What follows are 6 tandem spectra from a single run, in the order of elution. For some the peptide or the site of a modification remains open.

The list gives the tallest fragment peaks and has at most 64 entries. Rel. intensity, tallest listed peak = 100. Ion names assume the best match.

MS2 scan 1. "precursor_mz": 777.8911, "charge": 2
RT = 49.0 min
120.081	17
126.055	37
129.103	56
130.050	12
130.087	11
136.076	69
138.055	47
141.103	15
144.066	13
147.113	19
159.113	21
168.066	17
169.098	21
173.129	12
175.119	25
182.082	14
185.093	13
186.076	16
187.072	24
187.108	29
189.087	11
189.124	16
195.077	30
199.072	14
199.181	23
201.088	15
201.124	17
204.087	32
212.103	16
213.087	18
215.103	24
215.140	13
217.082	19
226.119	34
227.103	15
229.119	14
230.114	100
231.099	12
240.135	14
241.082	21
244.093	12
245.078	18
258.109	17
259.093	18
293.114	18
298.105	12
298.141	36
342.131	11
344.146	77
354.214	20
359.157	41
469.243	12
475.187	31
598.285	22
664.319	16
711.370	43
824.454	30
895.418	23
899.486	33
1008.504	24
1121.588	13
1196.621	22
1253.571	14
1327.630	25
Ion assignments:
ion	m/z
y2	189.12
b2-H2O	212.10
b2-NH3	213.09
b2	230.11
b3-NH3	342.13
b3	359.16
y8	899.49
y11	1196.62
b11	1253.57
Potential peptides:
1. TQEPAEPQKDELLG (75%)
2. another sequence or form (25%)

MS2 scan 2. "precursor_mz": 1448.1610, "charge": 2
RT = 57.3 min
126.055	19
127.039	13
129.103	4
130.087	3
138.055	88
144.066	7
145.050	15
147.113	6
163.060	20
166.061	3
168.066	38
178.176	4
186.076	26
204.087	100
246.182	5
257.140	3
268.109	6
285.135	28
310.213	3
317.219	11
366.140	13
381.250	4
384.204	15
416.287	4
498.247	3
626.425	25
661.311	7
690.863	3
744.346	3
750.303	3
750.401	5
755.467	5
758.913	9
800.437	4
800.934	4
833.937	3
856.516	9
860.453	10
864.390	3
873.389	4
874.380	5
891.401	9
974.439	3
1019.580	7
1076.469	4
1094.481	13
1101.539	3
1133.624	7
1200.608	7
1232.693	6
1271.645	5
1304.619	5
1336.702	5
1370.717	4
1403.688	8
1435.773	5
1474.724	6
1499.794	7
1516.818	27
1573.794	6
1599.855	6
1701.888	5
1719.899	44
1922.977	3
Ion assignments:
ion	m/z
y1-H2O	129.10
y1-NH3	130.09
y1	147.11
y2	246.18
y14-NH3²⁺	750.40
y14²⁺	758.91
b19-NH3²⁺	1094.48
y12	1304.62
y13	1403.69
y14-NH3	1499.79
y14	1516.82
y17	1922.98
Potential peptides:
1. NYM(ox)SNPSYNYEIVN(deam)RASLAC(cam)GPMVK (30%)
2. another sequence or form (70%)

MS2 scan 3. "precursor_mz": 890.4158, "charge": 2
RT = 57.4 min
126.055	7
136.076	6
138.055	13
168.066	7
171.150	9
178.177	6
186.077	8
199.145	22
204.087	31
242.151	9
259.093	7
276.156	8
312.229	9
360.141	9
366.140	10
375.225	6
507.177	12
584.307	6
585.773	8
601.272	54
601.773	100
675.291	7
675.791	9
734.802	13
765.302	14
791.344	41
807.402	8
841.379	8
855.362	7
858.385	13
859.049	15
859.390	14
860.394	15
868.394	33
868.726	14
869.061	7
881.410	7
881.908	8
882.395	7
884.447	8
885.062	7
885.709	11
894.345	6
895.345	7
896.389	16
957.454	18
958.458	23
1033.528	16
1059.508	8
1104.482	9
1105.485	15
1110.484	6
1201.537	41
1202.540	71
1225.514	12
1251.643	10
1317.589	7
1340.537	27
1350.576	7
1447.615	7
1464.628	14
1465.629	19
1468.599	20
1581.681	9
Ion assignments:
ion	m/z
a2	171.15
b2	199.15
y2	276.16
b3	312.23
y3	375.23
y12²⁺	734.80
y13²⁺	791.34
p-H2O²⁺	881.41
p-NH3²⁺	881.91
b8	884.45
y7	896.39
y9	1110.48
y10	1225.51
y11	1340.54
y12	1468.60
y13	1581.68
Potential peptides:
1. VVIQDDDVEC(cam)TMVEK (99%)
Chemical formula: C73H122N18O29S2
Calculated mass: 1778.8067 Da
Precursor mass error: +5.8 ppm
Residues whose order the peaks leave open: D7-V8, E9-M12, E14-K15

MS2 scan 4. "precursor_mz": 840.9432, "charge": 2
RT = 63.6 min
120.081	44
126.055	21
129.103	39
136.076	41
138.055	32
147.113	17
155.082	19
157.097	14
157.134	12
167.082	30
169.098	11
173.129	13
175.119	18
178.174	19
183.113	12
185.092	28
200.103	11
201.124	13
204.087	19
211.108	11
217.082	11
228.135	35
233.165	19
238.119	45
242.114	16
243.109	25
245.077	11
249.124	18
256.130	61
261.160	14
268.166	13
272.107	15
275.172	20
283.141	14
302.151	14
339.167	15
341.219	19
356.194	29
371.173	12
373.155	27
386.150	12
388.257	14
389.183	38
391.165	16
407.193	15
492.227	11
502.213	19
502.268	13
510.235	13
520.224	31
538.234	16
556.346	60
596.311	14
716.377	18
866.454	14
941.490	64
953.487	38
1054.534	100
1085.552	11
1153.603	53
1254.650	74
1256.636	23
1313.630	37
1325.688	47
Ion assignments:
ion	m/z
immonium F	120.08
immonium Y	136.08
b2-NH3	211.11
b2	228.14
internal PGL	268.17
b3-NH3	339.17
b3	356.19
y5	596.31
y7	866.45
y8	953.49
y9	1054.53
y10	1153.60
y11	1254.65
y12	1325.69
Potential peptides:
1. LNQATVTSNRPGLFY (99%)
Chemical formula: C75H117N21O23
Calculated mass: 1679.8631 Da
Precursor mass error: +5.2 ppm
Residues whose order the peaks leave open: L1-N2, N9-R10, P11-Y15

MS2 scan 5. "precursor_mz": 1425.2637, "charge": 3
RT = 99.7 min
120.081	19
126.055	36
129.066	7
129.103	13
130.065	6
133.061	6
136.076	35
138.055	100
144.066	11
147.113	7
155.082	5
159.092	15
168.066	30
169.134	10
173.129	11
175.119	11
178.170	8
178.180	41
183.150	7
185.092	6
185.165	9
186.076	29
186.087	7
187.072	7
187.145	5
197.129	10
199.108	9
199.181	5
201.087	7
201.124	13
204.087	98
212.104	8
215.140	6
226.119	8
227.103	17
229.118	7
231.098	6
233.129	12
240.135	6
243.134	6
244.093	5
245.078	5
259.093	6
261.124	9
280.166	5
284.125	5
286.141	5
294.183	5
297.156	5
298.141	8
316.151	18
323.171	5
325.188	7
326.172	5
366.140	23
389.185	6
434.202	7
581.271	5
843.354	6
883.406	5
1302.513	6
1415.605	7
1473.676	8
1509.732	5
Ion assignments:
ion	m/z
immonium F	120.08
y1	175.12
b2	187.07
b3	286.14
y4	434.20
y5	581.27
y7	843.35
y11	1302.51
y12	1415.61
Potential peptides:
1. EGVMEFLLANHPLDC(cam)PIC(cam)DQ(deam)GGEC(cam)DLQDQ(deam)SMMFGSDR (15%)
2. EGVMEFLLANHPLDC(cam)PIC(cam)DQ(deam)GGEC(cam)DLQ(deam)DQSMMFGSDR (15%)
3. EGVMEFLLAN(deam)HPLDC(cam)PIC(cam)DQGGEC(cam)DLQDQ(deam)SMMFGSDR (10%)
4. EGVMEFLLAN(deam)HPLDC(cam)PIC(cam)DQGGEC(cam)DLQ(deam)DQSMMFGSDR (10%)
5. another sequence or form (50%)
Localization is not certain.

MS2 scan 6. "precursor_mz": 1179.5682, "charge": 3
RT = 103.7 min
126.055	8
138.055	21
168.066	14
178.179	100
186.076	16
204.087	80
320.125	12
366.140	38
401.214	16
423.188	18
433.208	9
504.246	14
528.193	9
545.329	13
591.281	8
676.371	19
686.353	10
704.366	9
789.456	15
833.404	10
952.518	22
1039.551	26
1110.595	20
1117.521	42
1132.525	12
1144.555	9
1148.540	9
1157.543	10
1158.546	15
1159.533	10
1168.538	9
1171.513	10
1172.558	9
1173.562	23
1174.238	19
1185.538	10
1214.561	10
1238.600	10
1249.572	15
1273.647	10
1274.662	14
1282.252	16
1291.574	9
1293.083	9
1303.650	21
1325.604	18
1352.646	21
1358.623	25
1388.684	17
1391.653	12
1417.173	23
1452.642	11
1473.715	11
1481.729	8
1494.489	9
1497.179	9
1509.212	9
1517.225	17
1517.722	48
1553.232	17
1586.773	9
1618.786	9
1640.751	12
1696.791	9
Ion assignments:
ion	m/z
b3	320.13
b4	433.21
b5	504.25
y5	545.33
b6	591.28
y6	676.37
b7-H2O	686.35
b7	704.37
y7	789.46
b8	833.40
y8	952.52
y9	1039.55
y10	1110.60
y20²⁺	1117.52
b21²⁺	1132.53
b11-H2O	1157.54
b11-NH3	1158.55
y21-H2O²⁺	1172.56
p-H2O³⁺	1173.56
b23²⁺	1249.57
y11	1273.65
y11+i	1274.66
b24²⁺	1293.08
b12	1303.65
y24²⁺	1352.65
y12	1388.68
y25²⁺	1417.17
y26²⁺	1473.72
y27²⁺	1517.23
y13	1517.72
Potential peptides:
1. GDFLASLENDIKPAFGTNQ(deam)EDYASYIMN(deam)GIIK (55%)
2. GDFLASLENDIKPAFGTN(deam)QEDYASYIMN(deam)GIIK (35%)
Localization is not certain.

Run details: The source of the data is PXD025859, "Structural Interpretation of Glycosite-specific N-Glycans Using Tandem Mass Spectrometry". Recorded for this sample: organism: Mus musculus; material: brain; treatment: sialidase. The sample was digested using trypsin. The instrument in this experiment was Orbitrap Fusion Lumos; ions were fragmented by HCD.